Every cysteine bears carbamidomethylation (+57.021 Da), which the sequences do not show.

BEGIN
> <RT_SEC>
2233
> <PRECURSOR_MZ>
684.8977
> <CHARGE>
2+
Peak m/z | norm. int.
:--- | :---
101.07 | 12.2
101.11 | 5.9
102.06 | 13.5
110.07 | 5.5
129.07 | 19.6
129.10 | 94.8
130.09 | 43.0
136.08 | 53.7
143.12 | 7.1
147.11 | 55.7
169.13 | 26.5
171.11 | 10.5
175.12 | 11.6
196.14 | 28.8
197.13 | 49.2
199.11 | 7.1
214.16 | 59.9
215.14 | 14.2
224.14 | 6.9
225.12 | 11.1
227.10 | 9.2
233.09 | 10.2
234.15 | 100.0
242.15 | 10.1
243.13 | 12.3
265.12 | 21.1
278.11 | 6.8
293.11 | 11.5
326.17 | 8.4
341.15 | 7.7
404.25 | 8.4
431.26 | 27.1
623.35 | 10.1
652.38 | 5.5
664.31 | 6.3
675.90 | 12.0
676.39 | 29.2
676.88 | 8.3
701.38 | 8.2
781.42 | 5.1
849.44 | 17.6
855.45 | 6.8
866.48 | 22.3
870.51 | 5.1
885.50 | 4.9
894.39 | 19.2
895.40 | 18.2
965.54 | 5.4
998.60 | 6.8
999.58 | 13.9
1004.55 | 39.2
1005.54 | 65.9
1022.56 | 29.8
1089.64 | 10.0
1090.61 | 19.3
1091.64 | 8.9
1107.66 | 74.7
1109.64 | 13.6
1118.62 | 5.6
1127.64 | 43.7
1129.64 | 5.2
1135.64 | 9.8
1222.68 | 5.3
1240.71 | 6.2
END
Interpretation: QIEIRPEVGISK
P(correct): 99%
Monoisotopic mass: 1367.7773 Da
Error: +2.6 ppm
Share of listed intensity explained: 62%
Bond coverage: 9 of 11
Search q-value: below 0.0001
Order not fixed by the main ion series: R5-E7
Peak identities:
| m/z | ion |
|---|---|
| 147.11 | y1 |
| 234.15 | y2 |
| 404.25 | y4 |
| 885.50 | y8 |
| 998.60 | y9 |
| 1127.64 | y10 |
| 1240.71 | y11 |
| 242.15 | b2 |
| 866.48 | b7 |
| 965.54 | b8 |
| 1022.56 | b9 |
| 1135.64 | b10 |
| 1222.68 | b11 |
| 129.10 | y1-H2O |
| 130.09 | y1-NH3 |
| 1109.64 | y10-H2O |
| 224.14 | b2-H2O |
| 225.12 | b2-NH3 |
| 623.35 | b5-NH3 |
| 849.44 | b7-NH3 |
| 1004.55 | b9-H2O |
| 1005.54 | b9-NH3 |
| 1118.62 | b10-NH3 |
| 101.07 | a1 |
| 214.16 | a2 |
| 675.90 | precursor-H2O^2+ |
| 676.39 | precursor-NH3^2+ |
| 143.12 | internal-GI-CO |
| 171.11 | internal-GI |
| 199.11 | internal-PE-CO |
| 215.14 | internal-IE-CO |
| 227.10 | internal-PE |
| 243.13 | internal-IE |
| 326.17 | internal-PEV |
| 101.11 | imm. K |
| 102.06 | imm. E |

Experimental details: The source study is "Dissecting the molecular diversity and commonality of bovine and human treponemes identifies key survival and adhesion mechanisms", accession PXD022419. Sample conditions: material: cell pellet. Digest: trypsin. Which instrument? Q Exactive.